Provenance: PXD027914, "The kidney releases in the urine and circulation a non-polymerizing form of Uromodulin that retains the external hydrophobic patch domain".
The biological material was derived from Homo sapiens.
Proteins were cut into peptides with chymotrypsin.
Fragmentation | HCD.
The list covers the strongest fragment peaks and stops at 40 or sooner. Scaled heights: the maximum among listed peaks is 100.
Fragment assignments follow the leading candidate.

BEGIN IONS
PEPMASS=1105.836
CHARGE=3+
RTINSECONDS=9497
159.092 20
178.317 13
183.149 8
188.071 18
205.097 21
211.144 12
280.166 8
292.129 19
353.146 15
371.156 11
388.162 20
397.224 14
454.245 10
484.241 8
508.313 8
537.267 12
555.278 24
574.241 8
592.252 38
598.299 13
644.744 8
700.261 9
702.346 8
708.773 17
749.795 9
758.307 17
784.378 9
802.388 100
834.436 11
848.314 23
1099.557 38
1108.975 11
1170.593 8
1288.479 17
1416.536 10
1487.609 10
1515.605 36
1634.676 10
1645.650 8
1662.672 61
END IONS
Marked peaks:
  159.092 W immonium
  183.149 int(IP-CO)
  205.097 y1
  211.144 int(IP)
  292.129 y2
  371.156 int(PN[+0.9840]GT)
  388.162 y4-H2O
  397.224 int(PIW)
  454.245 int(PIWG)
  484.241 int(PN[+0.9840]GTL)
  508.313 int(PSIPI)
  555.278 int(PN[+0.9840]GTLA)
  574.241 y5-H2O
  592.252 y5
  598.299 int(PIWGGS)
  644.744 b11^2
  700.261 b12-NH3^2
  708.773 b12^2
  749.795 b13-NH3^2
  758.307 b13^2
  784.378 y7-H2O
  802.388 y7
  848.314 b7
  1099.557 y10
  1108.975 b20^2
  1170.593 y11
  1288.479 b11
  1416.536 b12
  1487.609 a13
  1515.605 b13
  1634.676 a14
  1645.650 b14-NH3
  1662.672 b14
Leading candidate: C[+57.0215]GNMDRNPNNDQVFPN[+0.9840]GTLAPSIPIWGGSW, likely
Neutral mass: 3314.486 Da